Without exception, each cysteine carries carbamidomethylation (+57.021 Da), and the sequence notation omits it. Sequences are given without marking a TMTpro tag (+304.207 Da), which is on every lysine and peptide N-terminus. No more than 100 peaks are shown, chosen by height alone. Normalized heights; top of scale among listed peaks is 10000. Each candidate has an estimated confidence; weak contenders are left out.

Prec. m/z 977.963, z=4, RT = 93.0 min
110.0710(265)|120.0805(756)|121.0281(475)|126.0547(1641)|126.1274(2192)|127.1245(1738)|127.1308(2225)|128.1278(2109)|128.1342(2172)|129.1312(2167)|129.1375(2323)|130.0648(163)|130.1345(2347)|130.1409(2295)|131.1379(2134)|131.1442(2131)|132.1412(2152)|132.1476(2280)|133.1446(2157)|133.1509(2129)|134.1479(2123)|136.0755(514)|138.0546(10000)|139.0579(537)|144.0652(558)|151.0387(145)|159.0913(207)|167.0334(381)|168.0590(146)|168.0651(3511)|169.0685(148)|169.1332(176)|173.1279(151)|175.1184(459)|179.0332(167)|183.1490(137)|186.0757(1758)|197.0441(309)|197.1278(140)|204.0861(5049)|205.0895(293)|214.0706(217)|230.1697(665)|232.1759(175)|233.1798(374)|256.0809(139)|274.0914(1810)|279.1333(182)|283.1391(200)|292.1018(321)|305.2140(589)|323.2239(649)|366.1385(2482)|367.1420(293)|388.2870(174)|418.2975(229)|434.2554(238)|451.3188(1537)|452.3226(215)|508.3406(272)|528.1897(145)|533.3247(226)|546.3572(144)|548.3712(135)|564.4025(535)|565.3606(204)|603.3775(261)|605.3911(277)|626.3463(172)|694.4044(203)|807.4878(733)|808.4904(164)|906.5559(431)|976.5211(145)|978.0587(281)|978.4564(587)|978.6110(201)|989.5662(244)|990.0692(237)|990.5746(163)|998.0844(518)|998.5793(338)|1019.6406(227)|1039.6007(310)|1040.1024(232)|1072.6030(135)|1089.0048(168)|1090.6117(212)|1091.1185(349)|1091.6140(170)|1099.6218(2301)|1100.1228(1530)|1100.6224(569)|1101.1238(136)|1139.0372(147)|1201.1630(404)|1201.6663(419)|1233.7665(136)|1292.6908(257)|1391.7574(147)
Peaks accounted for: 126.1274 reporter; 127.1245 reporter; 127.1308 reporter; 128.1278 reporter; 128.1342 reporter; 129.1312 reporter; 129.1375 reporter; 130.1345 reporter; 130.1409 reporter; 131.1379 reporter; 131.1442 reporter; 132.1412 reporter; 132.1476 reporter; 133.1446 reporter; 133.1509 reporter; 134.1479 reporter; 138.0546 HexNAc fragment oxonium; 139.0579 HexNAc fragment oxonium isotope; 144.0652 HexNAc fragment oxonium; 168.0651 HexNAc-2H2O oxonium; 169.0685 HexNAc-2H2O oxonium isotope; 186.0757 HexNAc-H2O oxonium; 204.0861 HexNAc oxonium; 205.0895 HexNAc oxonium isotope; 274.0914 NeuAc-H2O oxonium; 292.1018 NeuAc oxonium; 305.2140 tag ion; 366.1385 HexHexNAc oxonium; 367.1420 HexHexNAc oxonium isotope; 434.2554 b1; 451.3188 y1; 452.3226 y1 isotope; 528.1897 Hex2HexNAc oxonium; 533.3247 b2; 564.4025 y2; 807.4878 y4; 808.4904 y4 isotope; 906.5559 y5; 998.0844 Y0^2; 998.5793 Y0^2 isotope; 1019.6406 y6; 1099.6218 Y1^2; 1100.1228 Y1^2 isotope; 1100.6224 Y1^2 2nd isotope; 1101.1238 Y1^2 3rd isotope; 1201.1630 Y2^2; 1201.6663 Y2^2 isotope; 1233.7665 y8
Candidate: EVN(+1913.68)DTLLVNELK
Estimated confidence: probable
PTMs: an N-glycan of composition HexNAc4Hex5NeuAc1 on N3 | Calculated monoisotopic mass: 3907.8315 Da | Bonds covered: 8 of 11 | Measured neutral mass: 3907.823 Da | Order not shown by the fragments: N3-D4, T5-L6, N9-E10

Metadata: Sample source (organism): Homo sapiens. Enzymatic digestion was performed using trypsin. MS/MS on Orbitrap Exploris 480, fragmentation by HCD.